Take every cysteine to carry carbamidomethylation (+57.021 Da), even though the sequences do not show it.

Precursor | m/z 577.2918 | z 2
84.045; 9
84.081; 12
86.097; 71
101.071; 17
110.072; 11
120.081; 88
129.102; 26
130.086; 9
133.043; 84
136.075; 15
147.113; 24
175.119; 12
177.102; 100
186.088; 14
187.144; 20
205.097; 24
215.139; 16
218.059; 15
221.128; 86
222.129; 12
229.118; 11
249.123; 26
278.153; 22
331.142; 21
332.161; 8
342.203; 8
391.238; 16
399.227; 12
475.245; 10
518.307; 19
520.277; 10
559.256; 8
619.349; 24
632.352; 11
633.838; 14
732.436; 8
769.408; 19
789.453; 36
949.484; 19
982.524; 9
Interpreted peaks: y1 +K at 147.113; y2 +M at 278.153; y3 +I at 391.238; y4 +E at 520.277; y5 +V at 619.349; y6 +I at 732.436; y7 +G at 789.453; y8 +C at 949.484; y8++ at 475.245; b2 +GF at 205.097; y1-H2O at 129.102; y1-NH3 at 130.086; a2 at 177.102; internal CG at 218.059; internal VE at 229.118; internal CGI at 331.142; internal IVE at 342.203; internal GIVE at 399.227; imm(E-H2O) at 84.045; imm(K-NH3) at 84.081; imm(L/I) at 86.097; imm(F) at 120.081; imm(C(cam)) at 133.043
Ranking:
- GFCGIVEIMK (confidence 0.99)
Formula: C51H84N12O14S2
Calculated monoisotopic mass: 1152.5671 Da
Error: +1.7 ppm
Matched intensity: 67%
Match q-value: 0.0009
From protein: Vitellogenin (NEMVEDRAFT_v1g205229, A7S177)
Location: 1032-1041
Taxon: Nematostella vectensis
Cleavage: one end was not made by the enzyme
Residues the ladder does not order: G1-F2

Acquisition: Taxon: Nematostella vectensis. For digestion, trypsin was used. Instrument: Q Exactive (fragmentation by HCD).